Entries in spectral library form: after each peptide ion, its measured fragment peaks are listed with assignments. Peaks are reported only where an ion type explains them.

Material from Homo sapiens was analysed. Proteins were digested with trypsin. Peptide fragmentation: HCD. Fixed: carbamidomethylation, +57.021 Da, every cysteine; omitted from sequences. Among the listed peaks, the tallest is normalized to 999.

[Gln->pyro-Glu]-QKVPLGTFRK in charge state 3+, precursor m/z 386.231
(608.3492 999) "y5";(339.2014 604) "b3";(436.2538 526) "b4";(409.7462 370) "y7++";(321.1907 350) "b3-H2O";
(129.1019 294) "y1-H2O";(450.2787 267) "y3";(240.1333 263) "b2";(380.2278 224) "prec-H2O+++";(590.3388 215) "y5-H2O";
(400.7410 210) "y7-H2O++";(183.1485 202) "internal PL-CO";(551.3287 193) "y4";(721.4327 183) "y6";(408.2585 170) "a4";
(222.1227 136) "b2-H2O";(459.2804 118) "y8++";(462.2440 92) "internal GTFR";(304.6777 80) "y5++";(703.4224 74) "y6-H2O";
(311.2059 74) "a3";(276.1675 72) "y4++";(211.1437 65) "internal PL";(147.1122 62) "y1";(295.6735 58) "y5-H2O++";
(120.0805 57) "imm F";(549.3369 51) "b5";(606.3604 49) "b6";(361.2180 36) "y6++";(197.1276 33) "internal VP";
(267.1620 30) "y4-H2O++";(818.4794 29) "y7";(303.2133 28) "y2";(130.0857 27) "y1-NH3";(521.3419 25) "a5";
(223.1066 24) "b2-NH3"
Estimated probability: 99%

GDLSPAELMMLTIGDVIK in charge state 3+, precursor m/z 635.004
(745.4478 999) "y7";(531.3167 671) "y5";(104.0531 540) "imm M";(298.1403 515) "internal PAE";(147.1131 484) "y1";
(644.3991 453) "y6";(201.1238 404) "internal LS";(858.5255 370) "y8";(169.0974 348) "internal PA";(373.1723 311) "b4";
(989.5699 307) "y9";(129.1022 299) "y1-H2O";(286.1414 259) "b3";(411.2227 234) "internal PAEL";(130.0862 233) "y1-NH3";
(215.1398 228) "internal LT";(187.1443 223) "internal LT-CO";(1120.6069 139) "y10";(260.1972 138) "y2";(102.0554 123) "imm E";
(173.0557 116) "b2";(141.1021 113) "internal PA-CO";(783.3813 110) "b8";(355.1613 109) "b4-H2O";(258.1451 99) "a3";
(173.1290 95) "internal LS-CO";(229.1184 91) "internal DL";(765.9149 86) "y14++";(145.0614 83) "a2";(914.4241 81) "b9";
(272.1218 79) "internal GDV";(243.1332 76) "internal EL";(673.3076 70) "internal PAELMM"
Estimated probability: 99%

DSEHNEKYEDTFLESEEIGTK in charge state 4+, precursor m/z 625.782
(763.3799 999) "y7";(892.4287 646) "y8";(305.1816 573) "y3";(665.7631 440) "b11-H2O++";(874.4171 391) "y8-H2O";
(674.7627 336) "b11++";(547.3094 333) "y5";(418.2652 313) "y4";(739.2925 279) "b12-H2O++";(712.2533 243) "b6";
(748.3011 233) "b12++";(676.3551 223) "y6";(217.0813 146) "internal SE";(243.1330 143) "internal LE";(566.7305 141) "b9++";
(189.0868 140) "internal SE-CO";(346.1248 131) "internal EDT";(804.8426 128) "b13++";(293.1118 122) "internal YE";(328.1126 122) "internal EDT-H2O";
(583.2101 121) "b5";(1005.5194 108) "y9";(745.3685 74) "y7-H2O";(1247.4780 70) "b10";(248.1606 62) "y2";
(215.1388 60) "internal LE-CO"
Estimated probability: 99%

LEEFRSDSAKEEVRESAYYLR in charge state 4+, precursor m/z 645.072
(779.3817 999) "y19+++ 13C";(136.0755 666) "imm Y";(779.0480 637) "y19+++";(822.0629 632) "y20+++";(120.0807 575) "imm F";
(215.1386 356) "a2";(243.1335 277) "b2";(707.8484 251) "y11++";(102.0551 243) "imm E";(578.8079 194) "y9++";
(567.6273 193) "y14+++";(398.1701 180) "internal AYY";(640.8192 176) "prec-NH3++++";(175.1190 162) "y1";(736.0310 162) "y18+++";
(771.8948 140) "y12++";(514.9326 128) "y12+++";(643.3289 117) "y10++";(877.4008 111) "b7";(646.8057 104) "b11++";
(807.4057 92) "y13++";(641.0661 91) "prec-NH3++++ 13C";(638.2941 84) "b11-NH3++";(200.1396 83) "internal AK";(711.3328 75) "b12++";
(1035.4686 69) "b9";(964.4394 67) "b8"
Estimated probability: 99%

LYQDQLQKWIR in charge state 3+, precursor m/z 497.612
(136.0772 999) "imm Y";(599.3323 921) "y9-NH3++";(249.1625 690) "a2";(689.3743 610) "y10++";(598.8370 553) "y9-H2O++";
(607.8420 470) "y9++";(730.4431 370) "y5";(474.2879 340) "y3";(602.3842 333) "y4";(1086.6166 278) "y8";
(543.8126 270) "y8++";(175.1210 252) "y1";(843.5284 227) "y6";(971.5905 166) "y7";(477.7869 164) "y7-NH3++";
(244.0954 153) "internal QD";(288.2061 144) "y2";(486.2975 127) "y7++";(292.1323 100) "internal YQ";(277.1577 97) "b2";
(713.4191 58) "y5-NH3";(954.5644 56) "y7-NH3";(680.8659 56) "y10-NH3++";(422.2666 48) "y6++";(407.1599 46) "internal YQD";
(1069.5891 37) "y8-NH3";(535.3016 35) "y8-NH3++";(242.1532 32) "internal QL";(485.2423 32) "internal QDQL";(357.2145 25) "y5-NH3++";
(648.3057 24) "b5";(535.2190 23) "internal YQDQ";(826.5035 22) "y6-NH3";(1197.6569 20) "y9-NH3"
Estimated probability: 99%

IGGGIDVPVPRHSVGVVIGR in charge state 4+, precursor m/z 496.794
(686.9114 999) "y13++";(588.8519 315) "y11++";(110.0714 258) "imm H";(171.1125 245) "b2";(793.9581 220) "y15++";
(143.1176 182) "a2";(736.4470 126) "y14++";(257.1606 113) "a4";(175.1185 101) "y1";(600.3819 85) "y6";
(343.1607 71) "internal GGID";(345.2251 65) "y3";(228.1341 60) "b3";(427.2694 58) "y4-NH3";(286.1372 56) "internal GID";
(285.1544 55) "b4";(200.1385 54) "a3";(158.0925 50) "y1-NH3";(444.2902 47) "y4";(458.2794 46) "y13+++"
Estimated probability: 99%